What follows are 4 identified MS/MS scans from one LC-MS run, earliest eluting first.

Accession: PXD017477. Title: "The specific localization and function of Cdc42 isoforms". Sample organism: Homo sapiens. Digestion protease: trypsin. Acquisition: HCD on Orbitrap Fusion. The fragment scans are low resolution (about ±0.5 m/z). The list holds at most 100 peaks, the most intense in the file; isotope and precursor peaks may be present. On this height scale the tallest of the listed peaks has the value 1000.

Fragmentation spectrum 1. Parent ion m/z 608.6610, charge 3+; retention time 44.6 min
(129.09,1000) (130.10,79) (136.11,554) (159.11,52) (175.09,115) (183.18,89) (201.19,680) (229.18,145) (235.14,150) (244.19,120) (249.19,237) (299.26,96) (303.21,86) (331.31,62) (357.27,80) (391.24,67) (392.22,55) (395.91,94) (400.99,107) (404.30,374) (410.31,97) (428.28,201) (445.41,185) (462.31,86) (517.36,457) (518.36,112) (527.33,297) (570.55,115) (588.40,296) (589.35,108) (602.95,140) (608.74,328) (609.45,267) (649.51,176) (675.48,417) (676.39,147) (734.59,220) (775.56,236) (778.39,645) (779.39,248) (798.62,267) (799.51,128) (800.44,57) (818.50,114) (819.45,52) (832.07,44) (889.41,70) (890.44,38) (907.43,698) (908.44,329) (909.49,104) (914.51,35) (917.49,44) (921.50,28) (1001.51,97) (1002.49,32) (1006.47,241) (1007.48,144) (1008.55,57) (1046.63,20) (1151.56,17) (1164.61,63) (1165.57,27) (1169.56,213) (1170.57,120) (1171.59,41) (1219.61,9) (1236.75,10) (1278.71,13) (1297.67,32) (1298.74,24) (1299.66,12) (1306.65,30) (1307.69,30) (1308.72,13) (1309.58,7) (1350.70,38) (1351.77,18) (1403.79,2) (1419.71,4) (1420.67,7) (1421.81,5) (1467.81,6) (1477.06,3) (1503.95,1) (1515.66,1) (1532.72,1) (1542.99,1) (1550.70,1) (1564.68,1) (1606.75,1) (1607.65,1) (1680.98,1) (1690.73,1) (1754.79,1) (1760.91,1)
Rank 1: DLKAVKYVECSALTQR
Confidence: good, 90%
Other possibilities: none found
Species: Homo sapiens
Fragment matches: 136.11: immonium Y | 175.09: y1 | 201.19: a2 | 229.18: b2 | 303.21: y2 | 357.27: b3 | 404.30: y3 | 428.28: b4 | 445.41: y8-H2O^2+ | 517.36: y4 | 518.36: y4 M+1 | 527.33: b5 | 570.55: y15^3+ | 588.40: y5 | 589.35: y5 M+1 | 602.95: p-H2O^3+ | 649.51: y11^2+ | 675.48: y6 | 676.39: y6 M+1 | 734.59: y13^2+ | 778.39: y7 | 779.39: y7 M+1 | 798.62: y14^2+ | 818.50: b7 | 819.45: b7 M+1 | 889.41: y8-H2O | 907.43: y8 | 908.44: y8 M+1 | 917.49: b8 | 1006.47: y9 | 1007.48: y9 M+1 | 1046.63: b9 | 1169.56: y10 | 1170.57: y10 M+1 | 1297.67: y11 | 1298.74: y11 M+1 | 1307.69: b12 | 1308.72: b12 M+1 | 1467.81: y13

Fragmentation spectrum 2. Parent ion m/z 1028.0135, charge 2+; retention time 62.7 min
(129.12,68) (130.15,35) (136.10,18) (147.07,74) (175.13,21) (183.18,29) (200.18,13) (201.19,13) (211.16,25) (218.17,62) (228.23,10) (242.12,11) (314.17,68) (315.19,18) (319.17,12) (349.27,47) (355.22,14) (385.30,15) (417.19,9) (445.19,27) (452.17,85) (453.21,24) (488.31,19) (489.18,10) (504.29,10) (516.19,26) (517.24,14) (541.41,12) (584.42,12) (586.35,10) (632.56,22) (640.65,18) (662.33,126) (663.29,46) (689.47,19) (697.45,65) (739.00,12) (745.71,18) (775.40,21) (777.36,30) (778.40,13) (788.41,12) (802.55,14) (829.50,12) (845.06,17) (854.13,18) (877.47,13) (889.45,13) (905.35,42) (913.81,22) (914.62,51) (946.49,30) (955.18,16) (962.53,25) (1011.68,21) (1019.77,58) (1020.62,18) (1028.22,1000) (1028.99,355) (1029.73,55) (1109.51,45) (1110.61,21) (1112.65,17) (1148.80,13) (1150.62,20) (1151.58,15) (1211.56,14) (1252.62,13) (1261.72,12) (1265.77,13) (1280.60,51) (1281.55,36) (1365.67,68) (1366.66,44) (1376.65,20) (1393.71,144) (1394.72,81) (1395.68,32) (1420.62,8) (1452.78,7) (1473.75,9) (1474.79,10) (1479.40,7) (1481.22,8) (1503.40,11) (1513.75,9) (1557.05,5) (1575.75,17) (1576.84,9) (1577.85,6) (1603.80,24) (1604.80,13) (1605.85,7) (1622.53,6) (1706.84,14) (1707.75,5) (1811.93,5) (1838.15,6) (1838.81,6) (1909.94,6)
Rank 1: IDRYTQQGFGNLPICMAK
Confidence: good, 90%
Other possibilities: none found
Species: Homo sapiens
Fragment matches: 129.12: y1-H2O | 136.10: immonium Y | 147.07: y1 | 200.18: y2-H2O | 211.16: b2-H2O | 218.17: y2 | 349.27: y3 | 385.30: b3 | 452.17: y4 | 453.21: y4 M+1 | 662.33: y6 | 663.29: y6 M+1 | 697.45: b12^2+ | 775.40: y7 | 777.36: b6 | 778.40: b6 M+1 | 802.55: b14^2+ | 854.13: b15^2+ | 877.47: a7 | 889.45: y8 | 905.35: b7 | 946.49: y9 | 955.18: b17^2+ | 962.53: b8 | 1109.51: b9 | 1110.61: b9 M+1 | 1150.62: y11 | 1151.58: y11 M+1 | 1252.62: a11 | 1280.60: b11 | 1281.55: b11 M+1 | 1376.65: b12-NH3 | 1393.71: b12 | 1394.72: b12 M+1 | 1473.75: b13-NH3 | 1474.79: b13-NH3 M+1 | 1603.80: b14 | 1604.80: b14 M+1 | 1706.84: b15 | 1707.75: b15 M+1

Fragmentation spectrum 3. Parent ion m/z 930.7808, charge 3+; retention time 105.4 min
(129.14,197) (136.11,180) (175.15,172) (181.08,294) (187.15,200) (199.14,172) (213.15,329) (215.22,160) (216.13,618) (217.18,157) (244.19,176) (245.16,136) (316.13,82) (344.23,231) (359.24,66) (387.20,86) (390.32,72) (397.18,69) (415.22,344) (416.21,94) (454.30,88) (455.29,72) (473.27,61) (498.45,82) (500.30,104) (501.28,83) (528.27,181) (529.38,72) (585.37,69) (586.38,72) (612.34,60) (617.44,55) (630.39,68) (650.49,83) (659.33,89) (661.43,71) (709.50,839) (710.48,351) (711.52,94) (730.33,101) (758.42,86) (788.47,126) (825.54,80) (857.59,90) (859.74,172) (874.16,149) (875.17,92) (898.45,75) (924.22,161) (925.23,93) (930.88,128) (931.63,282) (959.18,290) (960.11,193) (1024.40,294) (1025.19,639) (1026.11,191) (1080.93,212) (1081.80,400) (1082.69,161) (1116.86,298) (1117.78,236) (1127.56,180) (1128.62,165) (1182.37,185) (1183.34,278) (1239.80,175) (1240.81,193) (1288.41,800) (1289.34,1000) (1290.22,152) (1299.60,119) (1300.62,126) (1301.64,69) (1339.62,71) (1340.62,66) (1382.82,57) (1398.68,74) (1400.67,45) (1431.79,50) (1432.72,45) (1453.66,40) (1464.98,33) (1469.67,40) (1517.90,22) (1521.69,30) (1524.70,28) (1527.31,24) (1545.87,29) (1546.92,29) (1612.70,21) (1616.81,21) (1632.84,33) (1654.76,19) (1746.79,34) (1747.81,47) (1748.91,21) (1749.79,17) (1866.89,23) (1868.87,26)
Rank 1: SQPDMAIMAVNSFVKDCEDPNPLIR
Confidence: good, 90%
Other possibilities: none found
Species: Homo sapiens
Fragment matches: 175.15: y1 | 199.14: b2-NH3 | 216.13: b2 | 498.45: y4 | 586.38: y10^2+ | 630.39: b6 | 650.49: y11^2+ | 709.50: y6 | 710.48: y6 M+1 | 788.47: y21^3+ | 874.16: y15^2+ | 959.18: y17^2+ | 1024.40: y18^2+ | 1080.93: y19^2+ or b20-H2O^2+ | 1116.86: y20^2+ | 1182.37: y21^2+ | 1239.80: y22^2+ | 1288.41: y23^2+ | 1299.60: y11 | 1398.68: y12 | 1545.87: y13 | 1546.92: y13 M+1 | 1632.84: y14 | 1746.79: y15

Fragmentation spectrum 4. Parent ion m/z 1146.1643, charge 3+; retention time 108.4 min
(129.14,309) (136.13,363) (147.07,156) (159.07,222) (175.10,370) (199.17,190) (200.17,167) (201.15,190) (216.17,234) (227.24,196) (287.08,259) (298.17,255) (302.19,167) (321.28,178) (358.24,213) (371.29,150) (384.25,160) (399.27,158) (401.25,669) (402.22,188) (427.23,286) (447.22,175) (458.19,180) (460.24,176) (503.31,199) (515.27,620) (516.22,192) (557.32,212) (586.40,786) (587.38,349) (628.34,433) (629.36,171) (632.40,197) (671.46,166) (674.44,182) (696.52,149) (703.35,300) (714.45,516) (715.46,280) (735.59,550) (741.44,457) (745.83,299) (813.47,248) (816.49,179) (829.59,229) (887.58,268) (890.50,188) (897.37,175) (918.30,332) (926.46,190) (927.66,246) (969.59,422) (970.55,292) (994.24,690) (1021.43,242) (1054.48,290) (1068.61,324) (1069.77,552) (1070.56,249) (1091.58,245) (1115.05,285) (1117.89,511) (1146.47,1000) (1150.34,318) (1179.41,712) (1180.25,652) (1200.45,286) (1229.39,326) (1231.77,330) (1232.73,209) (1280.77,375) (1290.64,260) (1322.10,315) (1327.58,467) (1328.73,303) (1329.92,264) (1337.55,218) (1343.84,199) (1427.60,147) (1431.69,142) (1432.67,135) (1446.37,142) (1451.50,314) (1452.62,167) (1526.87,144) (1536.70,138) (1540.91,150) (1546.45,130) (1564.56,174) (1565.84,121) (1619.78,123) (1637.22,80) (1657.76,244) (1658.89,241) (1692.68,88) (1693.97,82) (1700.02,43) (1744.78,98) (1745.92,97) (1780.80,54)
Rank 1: HDDSSDNFCEADDIQSPEAEYVDLLLNPER
Confidence: good, 90%
Other possibilities: none found
Species: Homo sapiens
Fragment matches: 136.13: immonium Y | 175.10: y1 | 201.15: y3^2+ | 371.29: y6^2+ | 384.25: y3-NH3 | 401.25: y3 | 402.22: y3 M+1 | 515.27: y4 | 516.22: y4 M+1 | 628.34: y5 | 629.36: y5 M+1 | 741.44: y6 | 829.59: y14^2+ | 890.50: b16^2+ | 918.30: b8 | 969.59: y8 | 970.55: y8 M+1 | 1021.43: b9 | 1068.61: y9 | 1150.34: b10 | 1231.77: y10 | 1232.73: y10 M+1 | 1431.69: y12 | 1432.67: y12 M+1 | 1451.50: b13 | 1452.62: b13 M+1 | 1546.45: b14-H2O | 1564.56: b14 | 1657.76: y14 | 1658.89: y14 M+1 | 1692.68: b15 | 1744.78: y15 | 1745.92: y15 M+1